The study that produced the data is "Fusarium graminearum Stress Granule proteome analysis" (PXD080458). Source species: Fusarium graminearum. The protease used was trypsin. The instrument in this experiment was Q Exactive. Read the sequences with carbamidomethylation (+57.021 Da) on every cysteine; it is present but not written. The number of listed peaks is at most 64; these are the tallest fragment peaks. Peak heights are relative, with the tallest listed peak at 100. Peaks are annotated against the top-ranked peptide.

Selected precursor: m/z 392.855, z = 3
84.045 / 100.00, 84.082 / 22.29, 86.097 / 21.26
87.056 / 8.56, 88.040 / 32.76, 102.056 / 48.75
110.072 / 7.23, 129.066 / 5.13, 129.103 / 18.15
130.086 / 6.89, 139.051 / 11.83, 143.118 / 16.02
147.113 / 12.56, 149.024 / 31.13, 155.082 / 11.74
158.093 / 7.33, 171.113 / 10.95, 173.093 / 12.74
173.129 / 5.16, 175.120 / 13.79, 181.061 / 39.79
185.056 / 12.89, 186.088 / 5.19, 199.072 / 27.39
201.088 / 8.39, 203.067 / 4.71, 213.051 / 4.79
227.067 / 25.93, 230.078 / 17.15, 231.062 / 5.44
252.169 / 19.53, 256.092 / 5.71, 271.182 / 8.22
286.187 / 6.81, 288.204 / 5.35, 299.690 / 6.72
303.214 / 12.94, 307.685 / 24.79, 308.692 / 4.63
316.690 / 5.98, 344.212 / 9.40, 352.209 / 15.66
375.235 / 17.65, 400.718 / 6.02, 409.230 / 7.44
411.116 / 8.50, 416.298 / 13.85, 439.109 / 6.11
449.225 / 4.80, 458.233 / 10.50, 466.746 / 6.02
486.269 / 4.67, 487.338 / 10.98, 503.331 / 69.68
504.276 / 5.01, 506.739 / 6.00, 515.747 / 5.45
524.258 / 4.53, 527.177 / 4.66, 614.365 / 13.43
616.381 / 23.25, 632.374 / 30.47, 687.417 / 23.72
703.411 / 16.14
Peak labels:
- 147.11: y1
- 303.21: y2
- 416.30: y3
- 503.33: y4
- 252.17: y4++
- 632.37: y5
- 316.69: y5++
- 703.41: y6
- 352.21: y6++
- 409.23: y7++
- 466.75: y8++
- 524.26: y9++
- 129.10: y1-H2O
- 130.09: y1-NH3
- 286.19: y2-NH3
- 614.37: y5-H2O
- 307.69: y5-H2O++
- 400.72: y7-NH3++
- 458.23: y8-NH3++
- 515.75: y9-NH3++
- 227.07: b2-H2O
- 527.18: b5-H2O
- 102.06: a1
- 486.27: int. ESIR
- 84.05: imm E-H2O
- 84.08: imm K-NH3
- 86.10: imm L/I
- 87.06: imm N
- 88.04: imm D
Peptide: EDDNAESIRK
Posterior probability: 0.99
Modified residues: none
Calculated monoisotopic mass: 1175.5418 Da
Share of listed intensity explained: 59%
Cleavages seen: 9 of 9
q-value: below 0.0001
Protein match: Uridylate kinase (FUG_LOCUS425948, A0A679NCY0)
Species: Gibberella zeae
Order not shown by the fragments: none